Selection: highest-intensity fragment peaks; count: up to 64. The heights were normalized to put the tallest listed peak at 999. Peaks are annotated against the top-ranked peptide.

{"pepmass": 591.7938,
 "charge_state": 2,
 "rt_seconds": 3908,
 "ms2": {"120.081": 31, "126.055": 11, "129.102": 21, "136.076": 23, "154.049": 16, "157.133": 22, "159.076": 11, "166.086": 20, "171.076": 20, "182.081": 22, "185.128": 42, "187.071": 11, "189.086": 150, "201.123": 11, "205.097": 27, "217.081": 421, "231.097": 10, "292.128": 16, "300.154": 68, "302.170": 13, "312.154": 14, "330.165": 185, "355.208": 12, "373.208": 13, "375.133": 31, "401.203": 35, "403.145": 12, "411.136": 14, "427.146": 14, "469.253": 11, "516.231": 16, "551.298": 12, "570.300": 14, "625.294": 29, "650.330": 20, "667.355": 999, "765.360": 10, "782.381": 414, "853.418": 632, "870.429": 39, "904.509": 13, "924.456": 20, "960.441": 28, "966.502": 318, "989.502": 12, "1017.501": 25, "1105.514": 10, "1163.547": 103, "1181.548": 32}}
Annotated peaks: 166.086 [y1]; 469.253 [y3]; 570.300 [y4]; 667.355 [y5]; 782.381 [y6]; 853.418 [y7]; 966.502 [y8]; 217.081 [b2]; 330.165 [b3]; 401.203 [b4]; 516.231 [b5]; 870.429 [b8]; 1017.501 [b9]; 650.330 [y5-NH3]; 765.360 [y6-NH3]; 312.154 [b3-H2O]; 189.086 [a2]; 302.170 [a3]; 373.208 [a4]; 989.502 [a9]; 157.133 [IA-CO internal]; 159.076 [AD-CO internal]; 185.128 [IA internal]; 187.071 [AD internal]; 300.154 [IAD internal]; 355.208 [PTR internal]; 120.081 [imm. F]
Best candidate: SEIADPTRFF (prob. 99%)
Modifications: none
Elemental formula: C54H79N13O17
Calculated mass: 1181.5717 Da
Bond coverage: 8 of 9
Source protein: Cyclic AMP-dependent transcription factor ATF-6 beta (ATF6B, Q99941)
Protein's organism: Homo sapiens
Measured neutral mass: 1181.573 Da

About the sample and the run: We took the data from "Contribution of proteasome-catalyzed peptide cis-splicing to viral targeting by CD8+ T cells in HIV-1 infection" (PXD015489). organism=Homo sapiens. Sample details: strain: C8166; material: T cell line cells; treatment: HIV-1 IIIB infection; extract: HLA class I-bound peptides (W6/32 immunoprecipitation). A protease was not used on the sample before the peptides were measured. MS/MS acquired on Orbitrap Fusion Lumos.